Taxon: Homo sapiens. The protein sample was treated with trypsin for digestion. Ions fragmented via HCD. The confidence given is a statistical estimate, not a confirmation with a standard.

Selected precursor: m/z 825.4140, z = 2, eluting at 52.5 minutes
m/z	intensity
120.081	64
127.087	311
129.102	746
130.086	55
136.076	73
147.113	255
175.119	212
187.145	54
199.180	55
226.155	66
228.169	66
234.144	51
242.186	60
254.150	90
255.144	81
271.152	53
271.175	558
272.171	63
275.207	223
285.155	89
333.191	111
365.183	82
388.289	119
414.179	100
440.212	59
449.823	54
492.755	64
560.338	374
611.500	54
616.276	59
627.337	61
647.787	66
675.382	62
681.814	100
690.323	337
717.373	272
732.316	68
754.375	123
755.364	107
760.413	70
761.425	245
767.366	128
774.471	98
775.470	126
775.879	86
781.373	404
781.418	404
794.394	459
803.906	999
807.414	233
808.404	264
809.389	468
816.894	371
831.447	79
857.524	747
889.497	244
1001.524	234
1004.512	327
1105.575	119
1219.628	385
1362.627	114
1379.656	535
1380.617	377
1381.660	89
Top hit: (carb)-VKC(cam)NTDDTIGDLKK - 99%
Calculated monoisotopic mass: 1648.8090 Da; Intensity explained: 40%; Backbone bonds with an ion: 11 of 13; Protein: Ubiquitin-like protein 5 (UBL5, Q9BZL1); Species: Homo sapiens
Assigned peaks:
* 129.102 = y1-H2O+
* 130.086 = y1-NH3+
* 147.113 = y1+
* 254.150 = b2-NH3+
* 271.175 = b2+
* 275.207 = y2+
* 388.289 = y3+
* 414.179 = b3-NH3+
* 560.338 = y5+
* 681.814 = y12-NH3++
* 690.323 = y12++
* 754.375 = y13++
* 774.471 = y7+
* 816.894 = p-NH3++
* 889.497 = y8+
* 1004.512 = y9+
* 1105.575 = y10+
* 1219.628 = y11+
* 1362.627 = y12-NH3+
* 1379.656 = y12+